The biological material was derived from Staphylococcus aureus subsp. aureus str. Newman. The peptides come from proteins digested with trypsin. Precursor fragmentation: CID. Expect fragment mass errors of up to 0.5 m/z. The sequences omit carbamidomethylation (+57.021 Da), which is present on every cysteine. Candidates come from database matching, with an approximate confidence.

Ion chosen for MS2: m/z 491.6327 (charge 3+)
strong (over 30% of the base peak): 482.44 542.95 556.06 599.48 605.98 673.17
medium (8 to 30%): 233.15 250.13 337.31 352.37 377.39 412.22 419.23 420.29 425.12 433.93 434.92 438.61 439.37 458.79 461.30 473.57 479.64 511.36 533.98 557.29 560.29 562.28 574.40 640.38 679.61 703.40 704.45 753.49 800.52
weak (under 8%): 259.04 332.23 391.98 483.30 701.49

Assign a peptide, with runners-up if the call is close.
{"KFIPAGSVVLEGKK": 0.99}

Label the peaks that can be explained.
673.17 y13²⁺ | 542.95 y11²⁺ | 599.48 y12²⁺ | 574.40 y5 | 461.30 y4 | 800.52 b8 | 533.98 y11-H2O²⁺ | 337.31 y6²⁺ | 458.79 y9²⁺ | 701.49 b7 | 259.04 b2-NH3 | 391.98 b8-H2O²⁺ | 332.23 y3

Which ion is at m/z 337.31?
The ion y6²⁺ accounts for m/z 337.31: the last 6 residues (VLEGKK), charge 2+.